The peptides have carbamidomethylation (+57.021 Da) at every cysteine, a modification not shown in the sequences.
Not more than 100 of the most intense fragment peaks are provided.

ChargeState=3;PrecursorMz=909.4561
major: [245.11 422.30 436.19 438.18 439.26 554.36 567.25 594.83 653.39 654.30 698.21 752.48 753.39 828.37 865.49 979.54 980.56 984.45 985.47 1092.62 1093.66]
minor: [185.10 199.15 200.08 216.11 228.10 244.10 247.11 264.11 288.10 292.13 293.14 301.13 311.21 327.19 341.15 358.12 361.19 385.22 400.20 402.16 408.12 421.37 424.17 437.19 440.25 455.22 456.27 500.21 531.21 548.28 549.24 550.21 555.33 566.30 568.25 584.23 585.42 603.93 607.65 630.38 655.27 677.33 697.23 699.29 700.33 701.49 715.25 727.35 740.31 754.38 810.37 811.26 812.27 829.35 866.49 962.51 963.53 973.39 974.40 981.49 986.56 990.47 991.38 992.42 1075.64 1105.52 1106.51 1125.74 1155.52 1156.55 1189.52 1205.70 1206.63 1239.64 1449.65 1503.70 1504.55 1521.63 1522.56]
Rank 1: QYYEMLYNTADELLNLVVDQGVK[Label:13C(6)15N(2)] (very high, 99%)
Modifications: a heavy SILAC label on K23; Elemental formula: C116[13C]6H188N26[15N]2O40S; Monoisotopic mass: 2725.3400 Da; Precursor error: +2.4 ppm; Matched intensity: 55%; From protein: Exocyst complex component 4 (EXOC4, Q96A65); Residues: 897-919; Measured neutral mass: 2725.346 Da
Peak identities: y3 at 311.21, y4 at 439.26, y5 at 554.36, y6 at 653.39, y6^2 at 327.19, y7 at 752.48, y8 at 865.49, y9 at 979.54, y10 at 1092.62, y11 at 1205.70, b2 at 292.13, b3 at 455.22, b4 at 584.23, b5 at 715.25, b6 at 828.37, b7 at 991.38, b8 at 1105.52, b12 at 1521.63, y9-NH3 at 962.51, y10-NH3 at 1075.64, b3-NH3 at 438.18, b4-NH3 at 567.25, b5-NH3 at 698.21, b6-H2O at 810.37, b7-H2O at 973.39, b7-NH3 at 974.40, b9-NH3 at 1189.52, a2 at 264.11, b5-H2O or b11^2 at 697.23, y4 iso1 at 440.25, y5 iso1 at 555.33, b4-NH3 iso1 at 568.25, y6 iso1 at 654.30, b5-NH3 iso1 at 699.29, y7 iso1 at 753.39, b6 iso1 at 829.35, y8 iso1 at 866.49, y9 iso1 at 980.56, b7 iso1 at 992.42, y10 iso1 at 1093.66, b8 iso1 at 1106.51

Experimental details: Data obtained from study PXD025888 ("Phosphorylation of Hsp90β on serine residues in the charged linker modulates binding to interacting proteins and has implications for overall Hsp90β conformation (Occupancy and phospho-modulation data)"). Source species: Homo sapiens. Instrument = Orbitrap Fusion. Fragment m/z values are accurate only to about 0.5.